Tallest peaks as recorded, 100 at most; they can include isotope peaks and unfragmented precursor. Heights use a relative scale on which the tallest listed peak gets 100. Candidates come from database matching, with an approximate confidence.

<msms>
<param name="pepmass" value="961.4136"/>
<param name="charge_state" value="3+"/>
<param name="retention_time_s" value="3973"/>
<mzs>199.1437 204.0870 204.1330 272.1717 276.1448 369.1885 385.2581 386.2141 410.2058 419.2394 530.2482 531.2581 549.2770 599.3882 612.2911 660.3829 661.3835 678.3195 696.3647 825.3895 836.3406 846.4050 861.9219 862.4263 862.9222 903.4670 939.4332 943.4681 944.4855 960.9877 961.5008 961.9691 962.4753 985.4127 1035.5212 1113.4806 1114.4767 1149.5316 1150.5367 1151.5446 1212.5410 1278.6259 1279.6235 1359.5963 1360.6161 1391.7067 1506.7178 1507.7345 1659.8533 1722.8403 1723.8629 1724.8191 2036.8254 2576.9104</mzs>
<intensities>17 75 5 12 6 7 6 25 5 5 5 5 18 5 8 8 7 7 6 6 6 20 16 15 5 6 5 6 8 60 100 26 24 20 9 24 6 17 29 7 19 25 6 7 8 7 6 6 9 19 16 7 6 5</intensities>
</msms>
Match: HGVGFNPHPSDC[+57.0215]SMFVQC[+57.0215]FEYPGGR
P(correct): 90%
Other candidates: none
Formula: C126H176N36O37S3 | Monoisotopic mass: 2881.2159 Da | Matched intensity: 23% | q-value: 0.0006 | Taxon: Dreissena polymorpha | Order not shown by the fragments: H1-N6, P7-H8, S10-M14, P22-R25
Explained peaks: y4 at 386.2141, y5 +Y at 549.2770, y6 +E at 678.3195, y7 +F at 825.3895, y8 +C[+57.0215] at 985.4127, y9 +Q at 1113.4806, y10 +V at 1212.5410, y11 +F at 1359.5963, y17 at 2036.8254, b6 at 612.2911, b8 +PH at 846.4050, b9 +P at 943.4681, y4-NH3 at 369.1885, b3-H2O at 276.1448, y9+i at 1114.4767

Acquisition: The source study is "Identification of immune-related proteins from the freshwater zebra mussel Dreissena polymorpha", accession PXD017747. Source species: Dreissena polymorpha. Protease used: trypsin. Spectra were acquired on Q Exactive HF.